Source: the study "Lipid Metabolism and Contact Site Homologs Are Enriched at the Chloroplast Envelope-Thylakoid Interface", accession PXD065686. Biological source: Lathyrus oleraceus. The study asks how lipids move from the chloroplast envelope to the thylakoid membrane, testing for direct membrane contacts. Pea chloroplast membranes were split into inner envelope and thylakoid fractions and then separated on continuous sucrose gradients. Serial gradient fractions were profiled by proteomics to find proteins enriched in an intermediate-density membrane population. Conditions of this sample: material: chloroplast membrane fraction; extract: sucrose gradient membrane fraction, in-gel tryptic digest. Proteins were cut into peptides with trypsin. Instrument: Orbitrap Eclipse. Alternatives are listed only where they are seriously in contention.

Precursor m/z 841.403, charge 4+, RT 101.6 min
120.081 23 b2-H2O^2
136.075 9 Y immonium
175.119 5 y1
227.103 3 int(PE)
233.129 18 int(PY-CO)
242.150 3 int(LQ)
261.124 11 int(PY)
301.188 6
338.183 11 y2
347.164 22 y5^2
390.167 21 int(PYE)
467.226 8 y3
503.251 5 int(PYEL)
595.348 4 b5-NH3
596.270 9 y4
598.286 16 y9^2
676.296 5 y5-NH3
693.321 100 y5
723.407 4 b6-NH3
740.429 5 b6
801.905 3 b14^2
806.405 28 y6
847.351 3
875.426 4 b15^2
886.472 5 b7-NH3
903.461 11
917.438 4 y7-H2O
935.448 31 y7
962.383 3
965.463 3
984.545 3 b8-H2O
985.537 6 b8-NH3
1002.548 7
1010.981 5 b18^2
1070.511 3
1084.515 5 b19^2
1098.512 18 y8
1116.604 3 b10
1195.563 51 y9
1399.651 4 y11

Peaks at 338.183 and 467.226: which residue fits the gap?
That is a gap of 129.043, so it matches glutamate (E) (residue mass 129.043).

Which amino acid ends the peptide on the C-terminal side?
Residue: arginine (R).

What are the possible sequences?
#1 QKELLQYVGGIEEDM(ox)VDGFPYELPEEYR (confidence 99%)

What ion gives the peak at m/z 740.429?
The signal at m/z 740.429 is annotated b6: the first 6 residues (QKELLQ), charge 1+.

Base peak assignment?
You are looking at y5 at m/z 693.321, which corresponds to the last 5 residues (PEEYR), charge 1+.

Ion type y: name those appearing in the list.
y1, y2, y3, y4, y5, y6, y7, y8, y9 and y11.

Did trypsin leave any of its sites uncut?
missed=1; after K2.